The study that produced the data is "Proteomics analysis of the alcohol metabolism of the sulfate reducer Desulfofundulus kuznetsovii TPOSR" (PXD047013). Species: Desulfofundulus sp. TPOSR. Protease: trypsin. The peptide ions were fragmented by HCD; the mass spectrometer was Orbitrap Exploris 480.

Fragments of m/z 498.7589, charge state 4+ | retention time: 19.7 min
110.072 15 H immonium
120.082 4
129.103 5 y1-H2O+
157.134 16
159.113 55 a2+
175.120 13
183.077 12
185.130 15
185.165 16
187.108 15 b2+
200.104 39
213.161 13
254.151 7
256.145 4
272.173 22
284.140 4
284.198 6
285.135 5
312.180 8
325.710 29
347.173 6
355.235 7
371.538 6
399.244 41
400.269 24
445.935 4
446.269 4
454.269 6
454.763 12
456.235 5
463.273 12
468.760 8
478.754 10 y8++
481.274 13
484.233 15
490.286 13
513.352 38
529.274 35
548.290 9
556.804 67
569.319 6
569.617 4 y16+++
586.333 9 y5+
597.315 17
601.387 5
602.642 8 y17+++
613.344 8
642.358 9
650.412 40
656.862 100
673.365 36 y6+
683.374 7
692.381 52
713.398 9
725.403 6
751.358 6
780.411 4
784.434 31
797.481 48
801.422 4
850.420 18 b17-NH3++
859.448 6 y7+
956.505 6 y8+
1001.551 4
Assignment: SVVGSLHANGNPWSGPREK (good)
Molecular formula: C86H134N28O27; Precursor error: +4.6 ppm; Intensity explained: 17%; Bonds covered: 6 of 18; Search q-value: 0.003
Another precursor seems to contribute: VLAALPAEGR, 2+, precursor 498.80. Ions: y1+ 175.120, b2+ 213.161, b3+ 284.198, b4+ 355.235, y5+ 529.274, y6+ 642.358, y7+ 713.398, y8+ 784.434